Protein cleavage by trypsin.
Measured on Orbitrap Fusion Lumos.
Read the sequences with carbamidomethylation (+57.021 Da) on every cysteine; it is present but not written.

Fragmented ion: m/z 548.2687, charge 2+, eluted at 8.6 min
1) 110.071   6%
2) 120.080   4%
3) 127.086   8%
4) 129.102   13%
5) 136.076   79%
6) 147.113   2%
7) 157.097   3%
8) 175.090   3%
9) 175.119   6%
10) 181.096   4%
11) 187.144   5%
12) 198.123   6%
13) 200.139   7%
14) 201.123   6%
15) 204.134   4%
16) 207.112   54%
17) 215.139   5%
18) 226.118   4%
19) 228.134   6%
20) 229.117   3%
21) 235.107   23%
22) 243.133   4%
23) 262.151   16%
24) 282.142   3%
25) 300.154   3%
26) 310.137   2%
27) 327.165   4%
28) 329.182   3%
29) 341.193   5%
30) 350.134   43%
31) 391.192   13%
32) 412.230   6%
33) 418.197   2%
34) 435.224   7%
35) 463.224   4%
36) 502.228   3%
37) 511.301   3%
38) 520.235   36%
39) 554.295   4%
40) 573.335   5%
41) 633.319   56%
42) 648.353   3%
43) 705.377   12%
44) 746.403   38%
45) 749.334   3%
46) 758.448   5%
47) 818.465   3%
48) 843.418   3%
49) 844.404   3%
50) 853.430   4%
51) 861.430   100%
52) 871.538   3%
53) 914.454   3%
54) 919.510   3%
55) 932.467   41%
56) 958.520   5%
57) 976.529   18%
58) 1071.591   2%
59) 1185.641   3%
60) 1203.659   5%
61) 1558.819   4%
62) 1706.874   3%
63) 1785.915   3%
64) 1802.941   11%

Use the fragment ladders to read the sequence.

Since the precursor at m/z 548.2687 has charge 2+, its neutral mass is 1094.523 Da.

y series, reading in from the C-terminus, initial value water plus a proton (19.018):
y1 175.119: +156.101 = R
y2 262.151: +87.032 = S
y3 391.192: +129.041 = E
y4 520.235: +129.043 = E
y5 633.319: +113.084 = L/I
y6 746.403: +113.084 = L/I
y7 861.430: +115.027 = D
y8 932.467: +71.037 = A
From the final y ion to the full peptide (MH+): 163.06 = Y

Stepping through the b ions from the N-terminus, beginning from a proton (1.007):
b2 235.107: +234.100 = a mass that would fit A + Y, or F + S, or H + P
b3 350.134: +115.027 = D

The match is the peptide YADLLEESR. Its calculated mass is 1094.524 Da. The ladders do not distinguish L from I.

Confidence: 0.99
Labelled peaks:
  861.430 y7
  136.076 immonium Y
  633.319 y5
  207.112 a2
  350.134 b3
  932.467 y8
  746.403 y6
  520.235 y4
  235.107 b2
  262.151 y2
  391.192 y3
  175.119 y1
  201.123 internal DL-CO
  215.139 internal LE-CO
  243.133 internal LE
  914.454 y8-H2O
  300.154 internal ADL
  502.228 y4-H2O
  229.117 internal DL
  843.418 y7-H2O
  844.404 y7-NH3